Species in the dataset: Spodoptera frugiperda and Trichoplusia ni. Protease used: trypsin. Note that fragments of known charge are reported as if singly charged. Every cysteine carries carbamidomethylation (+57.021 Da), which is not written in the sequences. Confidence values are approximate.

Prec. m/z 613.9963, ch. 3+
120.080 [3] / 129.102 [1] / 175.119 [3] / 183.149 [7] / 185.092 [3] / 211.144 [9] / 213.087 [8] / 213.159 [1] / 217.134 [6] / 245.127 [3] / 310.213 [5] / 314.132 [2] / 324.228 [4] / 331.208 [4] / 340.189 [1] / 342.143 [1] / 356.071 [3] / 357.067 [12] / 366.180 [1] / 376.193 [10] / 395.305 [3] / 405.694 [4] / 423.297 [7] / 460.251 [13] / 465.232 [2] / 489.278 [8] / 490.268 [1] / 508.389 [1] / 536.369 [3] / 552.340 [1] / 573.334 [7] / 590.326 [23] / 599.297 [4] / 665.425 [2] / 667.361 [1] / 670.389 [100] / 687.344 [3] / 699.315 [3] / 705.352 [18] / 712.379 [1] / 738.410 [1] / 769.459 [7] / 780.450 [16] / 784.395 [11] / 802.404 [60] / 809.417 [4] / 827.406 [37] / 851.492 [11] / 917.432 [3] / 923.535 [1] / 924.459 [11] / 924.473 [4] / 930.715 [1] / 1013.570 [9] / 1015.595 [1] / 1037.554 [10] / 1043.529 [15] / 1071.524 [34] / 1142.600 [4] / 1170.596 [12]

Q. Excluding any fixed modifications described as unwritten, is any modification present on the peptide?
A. Negative.

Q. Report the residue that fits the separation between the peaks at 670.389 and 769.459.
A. Gap 99.070: valine (V), residue mass 99.068.

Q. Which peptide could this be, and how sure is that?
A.
1) KGFEHLDPFVPIEVGR, 0.99

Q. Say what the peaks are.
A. 670.389 y6 | 827.406 b7 | 1071.524 b9 | 1043.529 a9 | 460.251 y4 | 1170.596 b10 | 924.459 b8 | 1013.570 y9 | 211.144 PI internal | 213.087 DP internal | 183.149 PI-CO internal | 573.334 y5 | 769.459 y7 | 217.134 PF-CO internal | 310.213 VPI internal | 599.297 b5 | 1142.600 a10 | 405.694 b7-NH3++ | 331.208 y3 | 245.127 PF internal | 120.080 immonium F | 185.092 DP-CO internal | 175.119 y1 | 340.189 PIE internal | 712.379 b6 | 366.180 HLD internal

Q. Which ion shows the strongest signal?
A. The ion y6 gives the peak at m/z 670.389; it corresponds to the last 6 residues (PIEVGR), charge 1+.

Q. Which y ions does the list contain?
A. y1, y3, y4, y5, y6, y7 and y9.